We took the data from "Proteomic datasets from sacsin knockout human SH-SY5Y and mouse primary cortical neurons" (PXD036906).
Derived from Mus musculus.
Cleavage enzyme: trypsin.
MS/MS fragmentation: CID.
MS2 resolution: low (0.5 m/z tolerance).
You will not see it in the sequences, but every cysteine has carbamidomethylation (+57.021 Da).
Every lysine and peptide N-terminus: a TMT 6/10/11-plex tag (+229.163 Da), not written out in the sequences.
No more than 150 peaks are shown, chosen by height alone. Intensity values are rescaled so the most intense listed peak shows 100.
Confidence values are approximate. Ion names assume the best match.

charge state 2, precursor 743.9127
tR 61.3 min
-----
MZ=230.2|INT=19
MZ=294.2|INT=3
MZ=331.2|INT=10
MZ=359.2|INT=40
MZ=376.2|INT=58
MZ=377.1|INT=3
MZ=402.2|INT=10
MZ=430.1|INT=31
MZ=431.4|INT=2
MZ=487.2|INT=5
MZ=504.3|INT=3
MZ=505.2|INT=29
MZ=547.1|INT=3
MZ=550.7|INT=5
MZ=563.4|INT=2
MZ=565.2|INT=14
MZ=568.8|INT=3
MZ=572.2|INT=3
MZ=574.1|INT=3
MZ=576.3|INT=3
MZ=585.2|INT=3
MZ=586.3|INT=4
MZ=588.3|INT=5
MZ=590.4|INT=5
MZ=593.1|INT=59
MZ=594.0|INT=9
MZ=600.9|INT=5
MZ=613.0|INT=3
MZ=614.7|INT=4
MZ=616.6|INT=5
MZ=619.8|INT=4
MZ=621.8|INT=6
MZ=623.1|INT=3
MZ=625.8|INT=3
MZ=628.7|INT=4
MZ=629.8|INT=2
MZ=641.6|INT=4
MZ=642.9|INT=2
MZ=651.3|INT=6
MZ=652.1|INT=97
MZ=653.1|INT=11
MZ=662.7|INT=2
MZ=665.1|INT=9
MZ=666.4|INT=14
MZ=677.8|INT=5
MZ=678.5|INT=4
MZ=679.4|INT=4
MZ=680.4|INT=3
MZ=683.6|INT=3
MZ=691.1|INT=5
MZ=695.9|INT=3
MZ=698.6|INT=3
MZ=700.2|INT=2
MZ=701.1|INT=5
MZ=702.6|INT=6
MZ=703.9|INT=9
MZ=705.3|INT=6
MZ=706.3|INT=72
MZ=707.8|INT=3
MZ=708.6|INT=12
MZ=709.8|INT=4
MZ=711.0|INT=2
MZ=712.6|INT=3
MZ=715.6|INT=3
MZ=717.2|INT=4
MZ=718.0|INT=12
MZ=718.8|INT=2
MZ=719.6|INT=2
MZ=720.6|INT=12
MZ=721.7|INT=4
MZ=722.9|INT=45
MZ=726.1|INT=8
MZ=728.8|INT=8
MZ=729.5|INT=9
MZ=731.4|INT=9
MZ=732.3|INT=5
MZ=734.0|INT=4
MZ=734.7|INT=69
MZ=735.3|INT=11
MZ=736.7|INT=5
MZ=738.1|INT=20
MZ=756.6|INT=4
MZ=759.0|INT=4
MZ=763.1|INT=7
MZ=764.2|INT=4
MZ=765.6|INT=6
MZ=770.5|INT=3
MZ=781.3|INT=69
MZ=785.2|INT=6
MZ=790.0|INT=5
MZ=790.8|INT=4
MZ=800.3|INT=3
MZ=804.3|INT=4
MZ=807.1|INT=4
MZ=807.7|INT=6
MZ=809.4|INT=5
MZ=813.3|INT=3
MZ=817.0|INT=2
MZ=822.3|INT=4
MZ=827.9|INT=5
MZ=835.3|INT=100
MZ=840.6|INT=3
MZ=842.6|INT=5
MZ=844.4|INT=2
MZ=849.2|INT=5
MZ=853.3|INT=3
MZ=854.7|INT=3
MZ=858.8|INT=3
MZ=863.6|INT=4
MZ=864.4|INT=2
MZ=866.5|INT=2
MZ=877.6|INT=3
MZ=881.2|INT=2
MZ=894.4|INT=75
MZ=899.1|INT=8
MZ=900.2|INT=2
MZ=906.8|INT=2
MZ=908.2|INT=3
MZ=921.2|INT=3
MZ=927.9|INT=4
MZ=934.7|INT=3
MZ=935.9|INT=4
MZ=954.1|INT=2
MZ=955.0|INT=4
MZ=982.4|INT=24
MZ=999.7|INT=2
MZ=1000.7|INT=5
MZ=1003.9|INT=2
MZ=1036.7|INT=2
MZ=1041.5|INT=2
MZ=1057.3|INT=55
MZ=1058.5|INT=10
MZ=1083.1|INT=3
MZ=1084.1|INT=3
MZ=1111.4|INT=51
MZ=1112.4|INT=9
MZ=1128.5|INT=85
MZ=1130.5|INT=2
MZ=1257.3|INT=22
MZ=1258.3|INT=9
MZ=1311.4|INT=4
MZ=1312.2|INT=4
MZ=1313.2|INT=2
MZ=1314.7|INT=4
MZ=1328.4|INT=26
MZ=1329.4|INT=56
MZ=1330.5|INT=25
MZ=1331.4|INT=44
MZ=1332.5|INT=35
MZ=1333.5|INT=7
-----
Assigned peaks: 376.2: y1; 505.2: y2; 652.1: y3; 781.3: y4; 894.4: y5; 1057.3: y6; 1128.5: y7; 359.2: b1; 430.1: b2; 593.1: b3; 706.3: b4; 835.3: b5; 982.4: b6; 1111.4: b7; 487.2: y2-H2O; 331.2: a1; 402.2: a2; 565.2: a3; 734.7: precursor-H2O(2+); 377.1: y1 M+1; 594.0: b3 M+1; 653.1: y3 M+1; 1112.4: b7 M+1
Peptide: EAYLEFEK (secure)
Modifications: only the fixed ones
Chemical formula: C64[13C]8H109N11[15N]2O20
Precursor error: -0.8 ppm
Backbone bonds with an ion: 7 of 7
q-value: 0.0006
Species: Mus musculus
Neutral mass: 1485.811 Da
Residues the ladder does not order: none